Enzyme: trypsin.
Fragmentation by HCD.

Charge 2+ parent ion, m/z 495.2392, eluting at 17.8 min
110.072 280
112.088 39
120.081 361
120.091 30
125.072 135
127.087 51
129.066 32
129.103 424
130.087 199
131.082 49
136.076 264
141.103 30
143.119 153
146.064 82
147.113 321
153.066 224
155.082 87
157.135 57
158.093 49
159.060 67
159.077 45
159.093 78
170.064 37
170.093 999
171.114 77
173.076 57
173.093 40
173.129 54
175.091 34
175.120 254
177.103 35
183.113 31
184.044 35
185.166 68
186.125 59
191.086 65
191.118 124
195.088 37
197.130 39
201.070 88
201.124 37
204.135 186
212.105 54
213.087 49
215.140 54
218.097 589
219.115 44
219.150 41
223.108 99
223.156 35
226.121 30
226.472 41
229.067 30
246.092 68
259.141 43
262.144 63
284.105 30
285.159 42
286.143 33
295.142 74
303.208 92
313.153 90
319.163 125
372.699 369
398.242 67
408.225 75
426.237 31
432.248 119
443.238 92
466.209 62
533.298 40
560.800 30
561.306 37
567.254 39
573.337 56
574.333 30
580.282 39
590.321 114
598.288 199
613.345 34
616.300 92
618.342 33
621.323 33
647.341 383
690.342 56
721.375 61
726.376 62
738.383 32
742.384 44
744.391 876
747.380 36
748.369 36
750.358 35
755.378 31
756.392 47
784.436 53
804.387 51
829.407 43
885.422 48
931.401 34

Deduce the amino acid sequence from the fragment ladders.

The precursor ion (m/z 495.2392, charge 2+) has a neutral mass of 988.464 Da.

Series: y; read from: C-terminus; start: water plus a proton (19.018):
y1 147.113: +128.095 = K
y2 262.144: +115.031 = D
y3 319.163: +57.019 = G
y4 432.248: +113.085 = L/I
y5 533.298: +101.050 = T
y6 590.321: +57.023 = G
y7 647.341: +57.020 = G
y8 744.391: +97.050 = P
Remaining mass between the last y ion and MH+: 245.08 = possibly M + N

That gives (245.08 Da)PGGTLGDK; these steps do not settle the rest. I and L are not distinguished.

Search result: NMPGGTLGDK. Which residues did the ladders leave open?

- NM: calculated 245.083, observed 245.08
Whole peptide: calculated 988.465 Da, measured 988.464.

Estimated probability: 99%
Assigned peaks:
129.103: y1-H2O
130.087: y1-NH3
147.113: y1
212.105: int PGG
218.097: a2
229.067: b2-NH3
246.092: b2
262.144: y2
286.143: int LGD
313.153: int PGGT
319.163: y3
372.699: y8^2
426.237: int PGGTL
432.248: y4
533.298: y5
590.321: y6
647.341: y7
726.376: y8-H2O
744.391: y8